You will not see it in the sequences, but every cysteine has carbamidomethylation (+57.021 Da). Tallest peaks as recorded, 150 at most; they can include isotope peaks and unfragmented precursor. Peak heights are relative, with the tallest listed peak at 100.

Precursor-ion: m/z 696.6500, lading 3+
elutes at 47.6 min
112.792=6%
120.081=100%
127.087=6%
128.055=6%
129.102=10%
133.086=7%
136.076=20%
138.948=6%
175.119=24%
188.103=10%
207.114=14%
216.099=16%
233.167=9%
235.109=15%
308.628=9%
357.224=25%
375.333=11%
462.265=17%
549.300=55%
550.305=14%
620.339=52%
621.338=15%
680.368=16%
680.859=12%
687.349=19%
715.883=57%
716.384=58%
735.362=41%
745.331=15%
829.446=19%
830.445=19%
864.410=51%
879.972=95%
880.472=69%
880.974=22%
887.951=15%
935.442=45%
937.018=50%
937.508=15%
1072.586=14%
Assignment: GANDQDFAVSFAEDASSSLR as its M+1 isotope
Reliability: good, 85%
Modified residues: none
Molecular formula: C87H131N25O35
Calculated mass: 2085.9239 Da
Matched intensity: 43%
Bond coverage: 7 of 19
Protein match: Defensin-6 (DEFA6, Q01524)
Residues: 43-62
Neutral mass: 2086.928 Da (M+1 peak)
Matched peaks:
120.081,imm. F
175.119,y1
207.114,SF-CO internal
235.109,SF internal
357.224,y3-H2O
462.265,y4
549.300,y5
550.305,y5 13C
620.339,y6
621.338,y6 13C
735.362,y7
864.410,y8
935.442,y9

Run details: Derived from Homo sapiens. The peptides come from proteins digested with trypsin. Fragmentation method: HCD.